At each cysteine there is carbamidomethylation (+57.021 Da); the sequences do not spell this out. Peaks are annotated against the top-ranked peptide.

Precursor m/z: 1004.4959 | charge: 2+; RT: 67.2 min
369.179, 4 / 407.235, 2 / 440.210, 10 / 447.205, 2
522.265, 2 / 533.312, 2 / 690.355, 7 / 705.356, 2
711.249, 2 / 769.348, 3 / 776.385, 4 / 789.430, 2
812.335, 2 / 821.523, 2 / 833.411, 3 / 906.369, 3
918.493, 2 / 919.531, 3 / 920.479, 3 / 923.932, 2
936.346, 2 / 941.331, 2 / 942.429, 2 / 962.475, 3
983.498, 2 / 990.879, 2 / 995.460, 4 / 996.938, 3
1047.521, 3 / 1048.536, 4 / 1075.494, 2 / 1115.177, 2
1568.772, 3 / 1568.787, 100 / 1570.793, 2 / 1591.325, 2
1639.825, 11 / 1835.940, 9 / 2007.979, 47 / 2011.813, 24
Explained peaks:
| m/z | ion |
|---|---|
| 1568.79 | y13 |
| 1639.83 | y14 |
| 440.21 | b5 |
| 1835.94 | y16 |
| 690.36 | y5 |
| 369.18 | b4 |
| 776.39 | y13-NH3^2 |
| 1047.52 | y8 |
| 833.41 | b9 |
| 918.49 | y16^2 |
| 522.27 | internal PPAQQ |
| 705.36 | b8 |
| 447.21 | internal YPW |
| 407.24 | y3 |
Sequence: GDPVAPPAQQPPYPWYPK (0.90)
Chemical formula: C97H134N22O25 | Calculated monoisotopic mass: 2006.9890 Da | Cleavages seen: 8 of 17 | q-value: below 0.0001 | Protein: Proline-rich protein 36-like (LOC113055006, A0A6P6KZ78)

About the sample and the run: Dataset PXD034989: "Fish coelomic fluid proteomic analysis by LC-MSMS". Digestion was done with trypsin. Which instrument? timsTOF Pro.